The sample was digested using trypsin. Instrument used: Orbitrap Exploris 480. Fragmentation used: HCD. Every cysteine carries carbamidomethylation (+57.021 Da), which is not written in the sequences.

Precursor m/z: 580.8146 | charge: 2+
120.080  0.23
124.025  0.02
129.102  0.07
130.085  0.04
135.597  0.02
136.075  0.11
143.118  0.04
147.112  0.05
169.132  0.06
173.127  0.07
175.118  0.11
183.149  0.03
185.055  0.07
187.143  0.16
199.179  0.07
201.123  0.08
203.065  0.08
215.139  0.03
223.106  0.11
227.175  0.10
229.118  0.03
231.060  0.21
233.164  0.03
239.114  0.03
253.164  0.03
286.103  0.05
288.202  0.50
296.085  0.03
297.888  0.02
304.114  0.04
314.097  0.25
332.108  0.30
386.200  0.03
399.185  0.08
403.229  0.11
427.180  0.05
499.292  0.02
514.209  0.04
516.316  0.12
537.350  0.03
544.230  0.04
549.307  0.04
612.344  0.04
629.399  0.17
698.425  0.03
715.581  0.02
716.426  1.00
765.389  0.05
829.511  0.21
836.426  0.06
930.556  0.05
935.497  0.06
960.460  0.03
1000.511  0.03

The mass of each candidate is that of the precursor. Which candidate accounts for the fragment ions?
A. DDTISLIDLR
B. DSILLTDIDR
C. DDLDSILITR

Candidate A, DDTISLIDLR. A count of matched b and y ions gives 10 for A, 3 for B and 3 for C.

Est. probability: 0.90
Peak annotations: 175.118 y1+ +R | 288.202 y2+ +L | 403.229 y3+ +D | 516.316 y4+ +I | 629.399 y5+ +L | 716.426 y6+ +S | 829.511 y7+ +I | 930.556 y8+ +T | 231.060 b2+ +DD | 332.108 b3+ +T | 386.200 y3-NH3+ | 314.097 b3-H2O+ | 427.180 b4-H2O+ | 514.209 b5-H2O+ | 203.065 a2+ | 304.114 a3+ | 173.127 internal IS-CO | 187.143 internal TI-CO | 199.179 internal LI-CO | 201.123 internal IS | 215.139 internal TI | 227.175 internal LI | 229.118 internal ID